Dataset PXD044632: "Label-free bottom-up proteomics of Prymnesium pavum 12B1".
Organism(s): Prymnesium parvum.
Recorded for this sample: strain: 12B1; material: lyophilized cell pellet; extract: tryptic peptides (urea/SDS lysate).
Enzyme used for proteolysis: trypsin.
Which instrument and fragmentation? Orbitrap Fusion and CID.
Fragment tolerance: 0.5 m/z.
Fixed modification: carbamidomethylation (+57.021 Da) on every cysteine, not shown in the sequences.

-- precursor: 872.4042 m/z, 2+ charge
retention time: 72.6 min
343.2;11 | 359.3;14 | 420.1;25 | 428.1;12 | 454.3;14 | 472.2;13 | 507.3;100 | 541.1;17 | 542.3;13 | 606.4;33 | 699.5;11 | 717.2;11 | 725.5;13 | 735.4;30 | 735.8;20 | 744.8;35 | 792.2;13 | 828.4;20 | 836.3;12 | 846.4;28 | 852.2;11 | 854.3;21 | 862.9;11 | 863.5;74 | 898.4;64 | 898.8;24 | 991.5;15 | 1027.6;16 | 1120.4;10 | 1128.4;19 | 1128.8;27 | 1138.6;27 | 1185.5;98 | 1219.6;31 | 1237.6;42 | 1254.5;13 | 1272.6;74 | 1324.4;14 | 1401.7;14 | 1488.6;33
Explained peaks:
- b4, 343.2
- y3, 420.1
- b5-18, 454.3
- b5, 472.2
- y4, 507.3
- b6-18, 541.1
- y5, 606.4
- b8-18, 699.5
- y6, 735.4
- y13-18^2, 735.8
- y13^2, 744.8
- b9-18, 828.4
- b9, 846.4
- precursor-18^2, 863.5
- y7, 898.4
- b10-18, 991.5
- y8, 1027.6
- b11-18, 1120.4
- y9, 1128.4
- b11, 1138.6
- y10, 1185.5
- b12-18, 1219.6
- b12, 1237.6
- y11-18, 1254.5
- y11, 1272.6
- b13, 1324.4
- y12, 1401.7
- y13, 1488.6
Best match: AALSESGTEYEVSCLK
Match confidence: 99%
Formula: C73H118N18O29S
Calculated monoisotopic mass: 1742.8033 Da
Share of listed intensity explained: 83%
Stretches of unproven order: A1-L3, C14-K16